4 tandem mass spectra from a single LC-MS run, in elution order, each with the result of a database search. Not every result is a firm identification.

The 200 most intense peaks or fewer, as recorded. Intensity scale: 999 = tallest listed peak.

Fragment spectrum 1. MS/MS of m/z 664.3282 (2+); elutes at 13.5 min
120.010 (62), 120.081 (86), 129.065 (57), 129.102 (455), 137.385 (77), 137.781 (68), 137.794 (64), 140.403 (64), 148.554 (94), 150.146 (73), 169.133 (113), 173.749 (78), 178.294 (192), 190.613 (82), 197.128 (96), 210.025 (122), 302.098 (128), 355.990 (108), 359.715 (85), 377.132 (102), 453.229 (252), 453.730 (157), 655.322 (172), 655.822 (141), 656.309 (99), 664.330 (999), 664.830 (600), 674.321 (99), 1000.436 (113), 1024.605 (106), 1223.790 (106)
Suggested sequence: KLSKDGDMFMR
Confidence in the match: 35%
Other candidates: something else [65%]
Assigned peaks: 664.330 parent^2+; 664.830 parent^2+ iso1; 453.229 y3; 655.322 parent-H2O^2+; 655.822 parent-H2O^2+ iso1; 120.081 F immonium

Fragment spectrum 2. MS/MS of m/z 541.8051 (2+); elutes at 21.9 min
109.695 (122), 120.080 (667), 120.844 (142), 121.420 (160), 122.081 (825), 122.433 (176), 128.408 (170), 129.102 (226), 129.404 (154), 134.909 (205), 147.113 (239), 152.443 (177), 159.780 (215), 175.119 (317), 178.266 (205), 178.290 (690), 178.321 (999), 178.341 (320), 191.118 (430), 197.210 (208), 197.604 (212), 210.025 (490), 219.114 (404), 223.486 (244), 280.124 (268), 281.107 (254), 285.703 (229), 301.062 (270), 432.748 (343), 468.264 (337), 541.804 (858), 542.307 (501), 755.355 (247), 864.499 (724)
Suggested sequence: unidentified

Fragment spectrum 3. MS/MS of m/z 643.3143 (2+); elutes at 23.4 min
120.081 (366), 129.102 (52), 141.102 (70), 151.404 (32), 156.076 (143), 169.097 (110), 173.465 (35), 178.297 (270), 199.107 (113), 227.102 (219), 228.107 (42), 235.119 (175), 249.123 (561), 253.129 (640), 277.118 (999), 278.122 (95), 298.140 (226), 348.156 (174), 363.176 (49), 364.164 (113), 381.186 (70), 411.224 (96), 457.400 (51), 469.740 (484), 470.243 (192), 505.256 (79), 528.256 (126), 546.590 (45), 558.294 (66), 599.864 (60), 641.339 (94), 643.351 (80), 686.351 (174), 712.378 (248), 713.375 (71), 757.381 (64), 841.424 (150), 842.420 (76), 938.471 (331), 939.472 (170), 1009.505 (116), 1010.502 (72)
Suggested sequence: no reliable match

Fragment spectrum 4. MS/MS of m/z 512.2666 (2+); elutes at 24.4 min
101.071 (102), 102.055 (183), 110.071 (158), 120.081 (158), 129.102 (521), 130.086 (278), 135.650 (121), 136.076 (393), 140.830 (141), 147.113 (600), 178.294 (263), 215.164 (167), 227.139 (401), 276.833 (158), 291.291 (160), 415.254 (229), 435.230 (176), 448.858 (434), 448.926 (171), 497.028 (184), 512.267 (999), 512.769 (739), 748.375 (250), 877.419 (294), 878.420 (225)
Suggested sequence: unassigned

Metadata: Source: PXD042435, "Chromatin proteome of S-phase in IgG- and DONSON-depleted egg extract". Species of origin: Xenopus laevis. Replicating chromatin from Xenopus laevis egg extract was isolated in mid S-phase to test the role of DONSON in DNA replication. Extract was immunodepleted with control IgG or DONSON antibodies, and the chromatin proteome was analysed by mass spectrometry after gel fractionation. Sample conditions: material: egg extract replicating chromatin; fraction: band 09. Proteolysis was carried out with trypsin. MS instrument: Orbitrap Fusion Lumos.